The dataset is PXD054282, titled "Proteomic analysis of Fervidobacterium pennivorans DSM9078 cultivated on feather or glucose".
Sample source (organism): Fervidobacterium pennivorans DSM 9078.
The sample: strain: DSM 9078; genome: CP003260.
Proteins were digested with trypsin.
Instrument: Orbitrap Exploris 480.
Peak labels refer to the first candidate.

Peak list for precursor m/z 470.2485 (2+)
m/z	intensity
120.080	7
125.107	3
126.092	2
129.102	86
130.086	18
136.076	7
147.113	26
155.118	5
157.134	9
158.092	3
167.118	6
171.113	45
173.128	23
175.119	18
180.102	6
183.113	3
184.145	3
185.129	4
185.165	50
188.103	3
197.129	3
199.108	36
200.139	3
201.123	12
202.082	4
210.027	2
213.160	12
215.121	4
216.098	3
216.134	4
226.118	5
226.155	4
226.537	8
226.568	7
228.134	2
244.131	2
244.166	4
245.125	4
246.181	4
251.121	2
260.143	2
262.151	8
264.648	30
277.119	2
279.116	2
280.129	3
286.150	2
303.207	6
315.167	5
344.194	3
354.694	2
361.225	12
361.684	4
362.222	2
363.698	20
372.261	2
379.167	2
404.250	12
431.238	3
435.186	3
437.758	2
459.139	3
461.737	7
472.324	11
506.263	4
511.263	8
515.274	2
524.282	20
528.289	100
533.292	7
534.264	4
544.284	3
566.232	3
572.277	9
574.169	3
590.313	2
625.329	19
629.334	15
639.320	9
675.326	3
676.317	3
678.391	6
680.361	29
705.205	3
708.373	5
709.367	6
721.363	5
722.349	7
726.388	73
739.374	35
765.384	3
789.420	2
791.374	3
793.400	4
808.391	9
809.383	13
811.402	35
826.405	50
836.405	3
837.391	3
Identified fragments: 175.119 -> y1 +R | 262.151 -> y2 +S | 524.282 -> y4 +YV | 625.329 -> y5 +T | 739.374 -> y6 +N | 826.405 -> y7 +S | 201.123 -> b2 +LS | 315.167 -> b3 +N | 765.384 -> b7 | 158.092 -> y1-NH3 | 245.125 -> y2-NH3 | 344.194 -> y3-NH3 | 721.363 -> y6-H2O | 722.349 -> y6-NH3 | 808.391 -> y7-H2O | 809.383 -> y7-NH3 | 183.113 -> b2-H2O | 173.128 -> a2 | 461.737 -> p-NH3(2+) | 136.076 -> immonium Y
Proposed peptide: LSNTYVSR
Confidence: 99%
Mods: none
Formula: C40H66N12O14
Theoretical neutral mass: 938.4821 Da
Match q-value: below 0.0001
Taxon: Fervidobacterium pennivorans
Observed mass: 938.482 Da
Residues the ladder does not order: Y5-V6